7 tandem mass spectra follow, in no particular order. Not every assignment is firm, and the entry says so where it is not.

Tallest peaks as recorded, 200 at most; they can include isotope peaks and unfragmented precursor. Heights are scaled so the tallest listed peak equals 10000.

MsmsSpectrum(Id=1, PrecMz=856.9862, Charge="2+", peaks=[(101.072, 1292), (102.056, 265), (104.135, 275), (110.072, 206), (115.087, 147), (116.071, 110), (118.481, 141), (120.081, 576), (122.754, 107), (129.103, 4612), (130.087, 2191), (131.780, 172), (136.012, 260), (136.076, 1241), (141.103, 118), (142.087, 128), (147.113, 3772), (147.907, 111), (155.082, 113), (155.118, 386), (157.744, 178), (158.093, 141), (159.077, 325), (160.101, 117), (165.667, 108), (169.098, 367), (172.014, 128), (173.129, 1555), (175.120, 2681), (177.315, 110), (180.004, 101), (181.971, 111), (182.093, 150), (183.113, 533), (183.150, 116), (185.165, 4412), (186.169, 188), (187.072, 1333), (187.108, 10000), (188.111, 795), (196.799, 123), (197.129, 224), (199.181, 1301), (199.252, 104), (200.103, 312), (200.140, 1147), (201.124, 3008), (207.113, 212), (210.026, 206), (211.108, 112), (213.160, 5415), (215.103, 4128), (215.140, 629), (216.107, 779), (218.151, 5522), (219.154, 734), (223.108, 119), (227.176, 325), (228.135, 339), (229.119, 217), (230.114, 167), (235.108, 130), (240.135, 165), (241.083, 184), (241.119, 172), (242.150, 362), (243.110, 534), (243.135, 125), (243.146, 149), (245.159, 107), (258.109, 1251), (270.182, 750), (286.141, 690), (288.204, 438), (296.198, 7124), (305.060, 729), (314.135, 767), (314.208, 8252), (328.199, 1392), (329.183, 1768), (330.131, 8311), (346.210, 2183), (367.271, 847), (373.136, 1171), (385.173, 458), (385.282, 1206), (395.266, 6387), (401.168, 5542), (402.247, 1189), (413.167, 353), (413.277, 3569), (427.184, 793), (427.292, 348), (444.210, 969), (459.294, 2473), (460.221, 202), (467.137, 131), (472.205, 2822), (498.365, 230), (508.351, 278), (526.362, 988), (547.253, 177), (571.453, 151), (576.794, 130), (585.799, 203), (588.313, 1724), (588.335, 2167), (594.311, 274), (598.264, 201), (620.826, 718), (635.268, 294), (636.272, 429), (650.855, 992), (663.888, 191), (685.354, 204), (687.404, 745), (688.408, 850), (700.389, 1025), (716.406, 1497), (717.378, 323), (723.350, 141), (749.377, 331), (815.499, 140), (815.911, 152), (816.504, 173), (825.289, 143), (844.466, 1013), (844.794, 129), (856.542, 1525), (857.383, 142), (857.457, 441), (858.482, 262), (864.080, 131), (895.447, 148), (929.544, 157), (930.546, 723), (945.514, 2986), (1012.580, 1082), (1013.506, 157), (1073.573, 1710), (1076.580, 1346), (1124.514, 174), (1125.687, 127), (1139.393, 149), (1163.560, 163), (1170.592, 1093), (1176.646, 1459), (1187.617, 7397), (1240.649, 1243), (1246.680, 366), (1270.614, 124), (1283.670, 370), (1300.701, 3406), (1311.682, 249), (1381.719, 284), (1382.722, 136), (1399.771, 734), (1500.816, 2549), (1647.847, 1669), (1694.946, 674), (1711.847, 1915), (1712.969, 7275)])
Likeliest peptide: VLTVINQTQKE[Carbamidomethyl]NLR
Confidence in the match: 0.85
Theoretical neutral mass: 1711.9581 Da
Precursor mass error: -0.1 ppm
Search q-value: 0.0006
Species: Mus musculus
Observed mass: 1711.958 Da
Identified fragments:
314.208  b3
1187.617  y9
1712.969  precursor
296.198  b3-H2O
395.266  b4-H2O
213.160  b2
185.165  a2
413.277  b4
1300.701  y10
945.514  y7
175.120  y1
1500.816  y12
588.313  y4
1073.573  y8
716.406  y5
101.072  Q immonium
385.282  a4
402.247  y3
1170.592  y9-NH3
700.389  y11 2+
844.466  y6
650.855  y10 2+
526.362  b5
1399.771  y11
288.204  y2
1283.670  y10-NH3
427.292  int(LTVI)
508.351  b5-H2O
594.311  y9 2+
498.365  a5
585.799  y9-NH3 2+
186.169  a2 13C
158.093  y1-NH3

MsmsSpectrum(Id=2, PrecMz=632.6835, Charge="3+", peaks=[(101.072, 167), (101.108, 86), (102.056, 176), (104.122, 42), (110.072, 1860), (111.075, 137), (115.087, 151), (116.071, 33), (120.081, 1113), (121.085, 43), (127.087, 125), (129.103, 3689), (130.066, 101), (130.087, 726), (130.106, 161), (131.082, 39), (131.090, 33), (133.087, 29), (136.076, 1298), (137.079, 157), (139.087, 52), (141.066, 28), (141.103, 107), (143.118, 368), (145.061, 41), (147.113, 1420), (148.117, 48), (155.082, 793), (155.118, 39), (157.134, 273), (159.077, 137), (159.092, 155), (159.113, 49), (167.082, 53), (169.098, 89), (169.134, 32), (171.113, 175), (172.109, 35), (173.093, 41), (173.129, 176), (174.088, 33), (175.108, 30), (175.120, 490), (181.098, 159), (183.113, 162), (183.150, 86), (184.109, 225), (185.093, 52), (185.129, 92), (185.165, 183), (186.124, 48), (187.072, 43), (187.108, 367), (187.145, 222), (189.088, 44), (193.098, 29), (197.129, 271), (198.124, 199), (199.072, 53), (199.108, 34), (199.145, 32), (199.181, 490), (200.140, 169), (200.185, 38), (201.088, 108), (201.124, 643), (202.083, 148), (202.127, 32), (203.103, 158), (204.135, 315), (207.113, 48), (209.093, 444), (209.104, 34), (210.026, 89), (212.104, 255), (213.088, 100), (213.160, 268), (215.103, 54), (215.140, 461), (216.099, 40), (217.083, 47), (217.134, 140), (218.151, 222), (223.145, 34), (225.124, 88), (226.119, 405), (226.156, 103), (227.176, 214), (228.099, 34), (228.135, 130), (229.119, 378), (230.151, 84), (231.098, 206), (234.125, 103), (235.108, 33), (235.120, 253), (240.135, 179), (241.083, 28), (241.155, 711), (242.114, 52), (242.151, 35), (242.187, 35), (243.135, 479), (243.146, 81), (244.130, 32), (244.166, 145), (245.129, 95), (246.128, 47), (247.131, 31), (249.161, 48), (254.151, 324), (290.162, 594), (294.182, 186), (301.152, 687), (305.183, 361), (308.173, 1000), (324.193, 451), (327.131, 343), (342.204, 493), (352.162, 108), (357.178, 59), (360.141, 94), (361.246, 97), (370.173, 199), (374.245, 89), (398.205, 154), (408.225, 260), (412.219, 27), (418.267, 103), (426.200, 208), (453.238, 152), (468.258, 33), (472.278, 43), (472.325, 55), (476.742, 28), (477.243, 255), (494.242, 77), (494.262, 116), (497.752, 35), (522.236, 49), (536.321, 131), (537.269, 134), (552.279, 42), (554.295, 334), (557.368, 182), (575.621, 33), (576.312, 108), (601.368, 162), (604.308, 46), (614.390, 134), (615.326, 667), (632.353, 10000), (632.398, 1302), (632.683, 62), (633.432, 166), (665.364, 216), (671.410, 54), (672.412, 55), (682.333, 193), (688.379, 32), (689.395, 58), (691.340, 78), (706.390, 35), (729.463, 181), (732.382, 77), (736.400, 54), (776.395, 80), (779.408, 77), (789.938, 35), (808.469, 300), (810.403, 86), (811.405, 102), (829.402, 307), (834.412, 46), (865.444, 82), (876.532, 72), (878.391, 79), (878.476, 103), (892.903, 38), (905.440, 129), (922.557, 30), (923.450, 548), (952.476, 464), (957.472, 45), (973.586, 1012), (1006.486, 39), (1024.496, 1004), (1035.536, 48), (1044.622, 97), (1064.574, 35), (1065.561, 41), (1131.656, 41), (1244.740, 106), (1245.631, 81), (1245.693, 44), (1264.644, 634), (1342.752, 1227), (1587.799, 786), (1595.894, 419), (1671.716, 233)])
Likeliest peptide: KD[Carbamidomethyl]PGVPNSAPFKEALLR
Confidence in the match: 0.75
Observed mass: 1895.029 Da
Identified fragments:
1342.752  y12
120.081  F immonium
973.586  y8
301.152  b2
175.120  y1
1595.894  y15
554.295  b5
729.463  y6
102.056  E immonium
601.368  y5
398.205  b3
537.269  b5-NH3
1044.622  y9
101.108  a1
876.532  y7
632.683  precursor 3+
472.325  y4
834.412  b8-H2O
1245.693  y11
121.085  F immonium 13C
1131.656  y10
789.938  y15-NH3 2+

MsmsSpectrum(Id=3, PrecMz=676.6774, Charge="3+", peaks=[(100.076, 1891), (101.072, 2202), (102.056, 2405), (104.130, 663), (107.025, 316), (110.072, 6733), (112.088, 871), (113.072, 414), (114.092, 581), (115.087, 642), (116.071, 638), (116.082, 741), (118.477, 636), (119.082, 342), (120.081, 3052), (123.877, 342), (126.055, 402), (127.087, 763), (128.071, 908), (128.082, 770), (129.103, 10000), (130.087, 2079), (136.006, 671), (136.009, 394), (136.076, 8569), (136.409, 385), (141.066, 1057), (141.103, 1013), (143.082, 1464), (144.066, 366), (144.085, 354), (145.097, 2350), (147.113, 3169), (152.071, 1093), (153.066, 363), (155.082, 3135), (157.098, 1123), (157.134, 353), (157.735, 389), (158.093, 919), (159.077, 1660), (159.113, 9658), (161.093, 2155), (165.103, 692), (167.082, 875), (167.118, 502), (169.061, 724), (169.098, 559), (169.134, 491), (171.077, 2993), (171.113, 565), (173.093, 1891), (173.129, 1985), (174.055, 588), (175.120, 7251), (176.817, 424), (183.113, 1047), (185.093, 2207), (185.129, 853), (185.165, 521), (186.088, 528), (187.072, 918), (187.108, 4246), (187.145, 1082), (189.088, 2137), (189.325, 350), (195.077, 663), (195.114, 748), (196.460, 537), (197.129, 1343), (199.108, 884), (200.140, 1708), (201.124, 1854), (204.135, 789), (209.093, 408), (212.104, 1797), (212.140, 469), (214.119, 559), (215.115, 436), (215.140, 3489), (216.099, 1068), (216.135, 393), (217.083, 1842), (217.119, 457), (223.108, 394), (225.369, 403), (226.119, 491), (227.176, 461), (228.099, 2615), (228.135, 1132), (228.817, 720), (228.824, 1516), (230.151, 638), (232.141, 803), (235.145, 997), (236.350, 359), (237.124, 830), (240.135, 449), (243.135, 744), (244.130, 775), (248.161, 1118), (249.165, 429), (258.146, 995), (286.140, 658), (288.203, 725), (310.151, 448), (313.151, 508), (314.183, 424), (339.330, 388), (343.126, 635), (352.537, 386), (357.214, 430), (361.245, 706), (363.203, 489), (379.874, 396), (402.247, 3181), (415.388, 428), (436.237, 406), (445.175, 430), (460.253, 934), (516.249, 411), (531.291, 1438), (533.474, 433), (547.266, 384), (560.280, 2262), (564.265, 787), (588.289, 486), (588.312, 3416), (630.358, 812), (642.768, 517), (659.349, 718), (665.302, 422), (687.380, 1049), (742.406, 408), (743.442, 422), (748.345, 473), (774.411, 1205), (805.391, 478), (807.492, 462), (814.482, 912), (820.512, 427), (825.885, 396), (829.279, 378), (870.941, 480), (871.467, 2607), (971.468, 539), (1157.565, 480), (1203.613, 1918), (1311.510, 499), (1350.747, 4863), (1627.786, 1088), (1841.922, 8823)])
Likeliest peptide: SVTLAR[Methyl]PC[Carbamidomethyl]EEPSVADAVGR
Confidence in the match: 0.40
Alternatives: SVTLARPC[Carbamidomethyl]E[Methyl]EPSVADAVGR 0.20; SVTLARPC[Carbamidomethyl]EE[Methyl]PSVADAVGR 0.20
Positional isomers that this scan does not fully resolve.
Species: Mus musculus
Observed mass: 2027.010 Da
Identified fragments for the leading candidate:
159.113  a2
1841.922  y17
175.120  y1
187.108  b2
588.312  y6
402.247  y4
871.467  y9
102.056  E immonium
774.411  y8
228.135  int(AVG)
1627.786  y15
687.380  y7
258.146  int(SVA)
158.093  y1-NH3
112.088  R-NH3 immonium
232.141  y2
286.140  int(VAD)
169.098  b2-H2O
870.941  y16 2+
1157.565  b10
240.135  int(SVA-H2O)
215.115  y2-NH3
314.183  y3-NH3
436.237  y9 2+

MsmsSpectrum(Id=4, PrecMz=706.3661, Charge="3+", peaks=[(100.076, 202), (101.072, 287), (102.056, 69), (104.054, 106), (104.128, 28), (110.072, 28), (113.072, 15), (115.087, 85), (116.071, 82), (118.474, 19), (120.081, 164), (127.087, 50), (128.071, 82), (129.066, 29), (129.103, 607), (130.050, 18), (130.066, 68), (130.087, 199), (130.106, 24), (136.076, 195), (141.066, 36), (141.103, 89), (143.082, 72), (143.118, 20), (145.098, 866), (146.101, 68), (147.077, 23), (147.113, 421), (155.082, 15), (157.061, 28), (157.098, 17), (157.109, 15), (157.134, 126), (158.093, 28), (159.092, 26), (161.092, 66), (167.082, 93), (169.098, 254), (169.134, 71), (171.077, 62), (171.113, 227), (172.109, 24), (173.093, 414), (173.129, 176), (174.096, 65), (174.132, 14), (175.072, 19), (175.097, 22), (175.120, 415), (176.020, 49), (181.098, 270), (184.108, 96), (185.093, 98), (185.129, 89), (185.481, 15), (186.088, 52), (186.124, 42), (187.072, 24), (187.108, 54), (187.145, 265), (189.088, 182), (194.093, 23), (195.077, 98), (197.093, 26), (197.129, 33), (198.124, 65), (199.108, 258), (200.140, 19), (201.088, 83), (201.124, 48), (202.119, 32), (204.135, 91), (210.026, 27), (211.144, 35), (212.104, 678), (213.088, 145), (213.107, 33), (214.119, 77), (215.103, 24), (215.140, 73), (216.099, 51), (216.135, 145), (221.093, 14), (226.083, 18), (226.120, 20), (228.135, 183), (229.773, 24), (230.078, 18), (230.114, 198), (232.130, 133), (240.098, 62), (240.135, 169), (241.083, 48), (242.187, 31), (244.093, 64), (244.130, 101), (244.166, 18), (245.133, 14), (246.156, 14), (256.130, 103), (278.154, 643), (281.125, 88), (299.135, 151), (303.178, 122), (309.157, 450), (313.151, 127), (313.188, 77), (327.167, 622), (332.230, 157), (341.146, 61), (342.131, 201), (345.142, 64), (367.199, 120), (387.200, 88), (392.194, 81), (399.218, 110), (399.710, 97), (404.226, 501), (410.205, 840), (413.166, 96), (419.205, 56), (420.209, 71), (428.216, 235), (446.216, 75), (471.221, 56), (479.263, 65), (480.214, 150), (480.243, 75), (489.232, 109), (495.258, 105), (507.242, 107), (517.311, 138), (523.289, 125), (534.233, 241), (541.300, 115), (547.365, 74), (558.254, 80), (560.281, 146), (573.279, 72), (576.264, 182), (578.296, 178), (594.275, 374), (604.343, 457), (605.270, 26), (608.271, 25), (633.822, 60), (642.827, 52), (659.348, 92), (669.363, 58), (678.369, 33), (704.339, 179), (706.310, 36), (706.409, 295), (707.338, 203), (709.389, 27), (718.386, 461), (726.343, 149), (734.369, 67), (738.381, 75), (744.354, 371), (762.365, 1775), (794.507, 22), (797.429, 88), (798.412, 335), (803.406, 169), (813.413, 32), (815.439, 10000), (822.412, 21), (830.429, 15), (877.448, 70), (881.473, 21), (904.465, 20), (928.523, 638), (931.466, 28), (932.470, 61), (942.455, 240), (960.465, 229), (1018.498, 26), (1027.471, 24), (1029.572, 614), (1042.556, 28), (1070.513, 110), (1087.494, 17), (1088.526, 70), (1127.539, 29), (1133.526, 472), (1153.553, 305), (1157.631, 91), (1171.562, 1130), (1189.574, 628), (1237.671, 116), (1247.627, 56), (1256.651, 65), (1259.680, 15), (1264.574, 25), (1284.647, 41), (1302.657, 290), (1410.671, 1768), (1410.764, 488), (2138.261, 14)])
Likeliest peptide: unknown
Observed mass: 2116.076 Da

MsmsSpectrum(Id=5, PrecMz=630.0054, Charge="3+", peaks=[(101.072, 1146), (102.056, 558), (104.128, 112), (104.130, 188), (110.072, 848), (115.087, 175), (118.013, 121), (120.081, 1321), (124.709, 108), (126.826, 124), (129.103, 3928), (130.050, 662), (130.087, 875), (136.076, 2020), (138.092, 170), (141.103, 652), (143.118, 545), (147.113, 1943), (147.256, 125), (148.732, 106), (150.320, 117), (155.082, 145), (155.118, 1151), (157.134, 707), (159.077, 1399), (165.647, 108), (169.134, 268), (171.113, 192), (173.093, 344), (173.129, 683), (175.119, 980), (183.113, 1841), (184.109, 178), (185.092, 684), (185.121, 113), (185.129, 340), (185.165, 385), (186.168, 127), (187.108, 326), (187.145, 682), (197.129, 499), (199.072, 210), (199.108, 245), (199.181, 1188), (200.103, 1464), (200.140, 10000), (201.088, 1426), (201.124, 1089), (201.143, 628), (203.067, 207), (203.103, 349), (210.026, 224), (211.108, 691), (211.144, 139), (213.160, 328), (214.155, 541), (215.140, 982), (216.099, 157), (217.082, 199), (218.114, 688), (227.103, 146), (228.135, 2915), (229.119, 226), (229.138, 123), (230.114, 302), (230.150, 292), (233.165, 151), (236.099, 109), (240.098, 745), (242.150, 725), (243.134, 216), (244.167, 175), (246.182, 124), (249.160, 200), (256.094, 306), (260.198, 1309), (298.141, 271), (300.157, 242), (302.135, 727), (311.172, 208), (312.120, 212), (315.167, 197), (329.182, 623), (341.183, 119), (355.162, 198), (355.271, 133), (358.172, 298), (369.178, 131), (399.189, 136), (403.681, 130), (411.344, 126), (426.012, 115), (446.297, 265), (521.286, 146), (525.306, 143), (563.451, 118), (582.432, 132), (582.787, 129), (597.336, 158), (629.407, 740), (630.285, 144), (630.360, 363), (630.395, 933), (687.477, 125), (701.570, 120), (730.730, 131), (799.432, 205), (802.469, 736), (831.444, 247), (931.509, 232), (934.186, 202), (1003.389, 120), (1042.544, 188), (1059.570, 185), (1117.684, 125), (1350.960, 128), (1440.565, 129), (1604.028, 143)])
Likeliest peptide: NLSDVATKQEGLE[Carbamidomethyl]SVLK
Confidence in the match: 0.70
Observed mass: 1886.994 Da
Identified fragments:
200.140  a2
129.103  y1-H2O
228.135  b2
147.113  y1
260.198  y2
101.072  Q immonium
215.140  y4-NH3 2+
130.087  y1-NH3
802.469  y7
302.135  int(SDV)
211.108  b2-NH3
201.143  a2 13C
102.056  E immonium
298.141  b3-NH3
446.297  y4
300.157  int(EGL)
931.509  y8
315.167  b3
1042.544  y9-NH3
1059.570  y9
521.286  y9-H2O 2+
229.138  b2 13C

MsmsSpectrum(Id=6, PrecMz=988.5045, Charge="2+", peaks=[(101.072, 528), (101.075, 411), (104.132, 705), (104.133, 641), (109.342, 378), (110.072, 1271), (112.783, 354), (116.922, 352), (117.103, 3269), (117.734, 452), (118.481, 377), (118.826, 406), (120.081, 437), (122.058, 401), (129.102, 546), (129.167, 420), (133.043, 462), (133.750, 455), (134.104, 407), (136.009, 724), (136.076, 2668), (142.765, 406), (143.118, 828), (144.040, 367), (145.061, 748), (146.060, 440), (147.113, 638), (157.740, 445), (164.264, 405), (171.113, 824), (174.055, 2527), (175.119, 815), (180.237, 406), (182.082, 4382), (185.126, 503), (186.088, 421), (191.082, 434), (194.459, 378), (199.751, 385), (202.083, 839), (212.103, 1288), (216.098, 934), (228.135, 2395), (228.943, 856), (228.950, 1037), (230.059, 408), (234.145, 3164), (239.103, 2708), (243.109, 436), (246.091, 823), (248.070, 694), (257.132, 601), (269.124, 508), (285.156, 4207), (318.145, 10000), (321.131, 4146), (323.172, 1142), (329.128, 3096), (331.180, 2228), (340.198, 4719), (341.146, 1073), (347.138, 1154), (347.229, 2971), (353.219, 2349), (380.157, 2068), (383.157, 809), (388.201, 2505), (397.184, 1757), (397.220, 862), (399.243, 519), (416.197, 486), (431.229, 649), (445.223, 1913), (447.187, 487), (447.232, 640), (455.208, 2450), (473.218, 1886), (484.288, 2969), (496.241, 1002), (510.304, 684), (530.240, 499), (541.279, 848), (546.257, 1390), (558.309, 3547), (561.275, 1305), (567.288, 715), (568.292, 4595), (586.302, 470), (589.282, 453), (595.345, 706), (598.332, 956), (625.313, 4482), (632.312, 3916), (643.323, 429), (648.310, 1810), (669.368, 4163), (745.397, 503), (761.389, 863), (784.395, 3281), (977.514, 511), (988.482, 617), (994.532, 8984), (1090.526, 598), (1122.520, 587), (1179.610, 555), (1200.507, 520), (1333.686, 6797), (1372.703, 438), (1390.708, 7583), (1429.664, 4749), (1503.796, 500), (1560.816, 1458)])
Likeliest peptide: GGIGMGLGPGGQPIDANHLSK
Confidence in the match: 0.99
Theoretical neutral mass: 1974.9945 Da
Precursor mass error: -0.0 ppm
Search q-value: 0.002
Species: Mus musculus
Observed mass: 1974.994 Da
Identified fragments:
994.532  y9
1390.708  y14
1333.686  y13
568.292  b7-H2O
625.313  b8-H2O
285.156  b4
669.368  y6
558.309  a7
784.395  y7
234.145  y2
347.229  y3
484.288  y4
388.201  a5
455.208  b6-H2O
228.135  b3
445.223  a6
473.218  b6
648.310  int(PIDANH)
1560.816  y16
212.103  int(GPG)
110.072  H immonium
598.332  y5
246.091  int(GMG)
147.113  y1
1179.610  y11
129.102  y1-H2O
101.072  Q immonium
977.514  y9-NH3
269.124  int(GPGG)
1503.796  y15
416.197  b5
586.302  b7
1372.703  y14-H2O
243.109  int(GGQ)
643.323  b8

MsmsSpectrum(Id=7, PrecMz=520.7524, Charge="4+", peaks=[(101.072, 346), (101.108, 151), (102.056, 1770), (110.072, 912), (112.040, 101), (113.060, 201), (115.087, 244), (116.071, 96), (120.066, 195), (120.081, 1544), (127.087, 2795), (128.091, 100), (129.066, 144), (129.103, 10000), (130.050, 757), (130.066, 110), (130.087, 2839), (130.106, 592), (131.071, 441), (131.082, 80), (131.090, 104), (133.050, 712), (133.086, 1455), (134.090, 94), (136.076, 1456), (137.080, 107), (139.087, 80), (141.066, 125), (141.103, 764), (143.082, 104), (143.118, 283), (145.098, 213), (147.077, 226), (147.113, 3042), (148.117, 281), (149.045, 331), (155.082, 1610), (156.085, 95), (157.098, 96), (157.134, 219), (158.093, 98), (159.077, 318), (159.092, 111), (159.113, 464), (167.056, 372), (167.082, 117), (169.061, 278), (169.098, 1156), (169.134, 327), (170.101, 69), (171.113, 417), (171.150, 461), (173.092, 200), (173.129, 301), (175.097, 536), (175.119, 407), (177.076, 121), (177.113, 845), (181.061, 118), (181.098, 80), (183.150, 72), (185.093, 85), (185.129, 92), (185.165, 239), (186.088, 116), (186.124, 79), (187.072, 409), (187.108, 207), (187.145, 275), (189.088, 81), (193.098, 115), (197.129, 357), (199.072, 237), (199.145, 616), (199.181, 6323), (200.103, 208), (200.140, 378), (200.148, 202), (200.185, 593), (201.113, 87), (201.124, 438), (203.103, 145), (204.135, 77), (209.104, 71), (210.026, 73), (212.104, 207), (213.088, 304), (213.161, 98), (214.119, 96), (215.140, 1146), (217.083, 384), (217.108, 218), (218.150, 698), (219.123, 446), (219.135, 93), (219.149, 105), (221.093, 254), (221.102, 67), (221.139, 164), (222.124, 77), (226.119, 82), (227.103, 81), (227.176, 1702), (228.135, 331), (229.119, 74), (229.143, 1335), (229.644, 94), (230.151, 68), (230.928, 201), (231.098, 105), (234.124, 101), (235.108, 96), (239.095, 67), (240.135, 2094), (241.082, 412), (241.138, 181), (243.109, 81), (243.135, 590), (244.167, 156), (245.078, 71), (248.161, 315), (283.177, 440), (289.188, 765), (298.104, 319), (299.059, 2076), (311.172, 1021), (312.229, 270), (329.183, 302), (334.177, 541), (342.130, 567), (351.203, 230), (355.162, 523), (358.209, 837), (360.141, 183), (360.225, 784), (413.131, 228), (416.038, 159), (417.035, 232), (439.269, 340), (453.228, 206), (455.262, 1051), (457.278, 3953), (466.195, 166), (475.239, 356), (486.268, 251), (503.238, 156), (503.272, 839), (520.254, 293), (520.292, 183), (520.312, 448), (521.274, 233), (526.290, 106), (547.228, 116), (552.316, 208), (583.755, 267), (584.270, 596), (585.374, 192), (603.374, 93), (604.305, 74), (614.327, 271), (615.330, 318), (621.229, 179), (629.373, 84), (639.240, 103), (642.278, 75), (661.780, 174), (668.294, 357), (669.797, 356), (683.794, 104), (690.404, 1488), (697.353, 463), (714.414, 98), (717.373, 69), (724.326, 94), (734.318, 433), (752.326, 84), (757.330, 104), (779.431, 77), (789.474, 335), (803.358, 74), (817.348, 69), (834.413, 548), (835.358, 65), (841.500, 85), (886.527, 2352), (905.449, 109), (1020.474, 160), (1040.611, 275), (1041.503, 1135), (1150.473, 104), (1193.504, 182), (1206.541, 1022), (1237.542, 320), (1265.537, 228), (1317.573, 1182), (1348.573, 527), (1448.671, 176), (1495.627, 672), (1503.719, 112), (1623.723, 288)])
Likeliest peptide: SETAPVAQAAS[Phospho]TATEKPAAAK
Confidence in the match: 0.40
Alternatives: SETAPVAQAASTAT[Phospho]EKPAAAK 0.15; SET[Phospho]APVAQAASTATEKPAAAK 0.10; SETAPVAQAAST[Phospho]ATEKPAAAK 0.10
Positional isomers that this scan does not fully resolve.
Observed mass: 2078.980 Da
Identified fragments for the leading candidate:
129.103  y1-H2O
457.278  y5
147.113  y1
130.087  y1-NH3
102.056  E immonium
229.143  y5 2+
360.225  y4
289.188  y3
218.150  y2
1495.627  b15
1348.573  b14-H2O
201.124  y2-NH3
217.083  b2
200.140  y2-H2O
101.072  Q immonium
1237.542  a13
1623.723  b16
148.117  y1 13C
199.072  b2-H2O
1265.537  b13
145.098  y3 2+
585.374  y6
101.108  K immonium
714.414  y7
229.644  y5 2+ 13C
189.088  a2
803.358  b16-H2O 2+

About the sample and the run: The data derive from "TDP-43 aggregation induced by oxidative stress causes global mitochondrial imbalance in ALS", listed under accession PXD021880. Biological source: Mus musculus. The sample was digested using trypsin. Instrument for these spectra: Q Exactive HF. These are deconvoluted peaks, so an ion of higher charge, the precursor included, can appear at its 1+ m/z.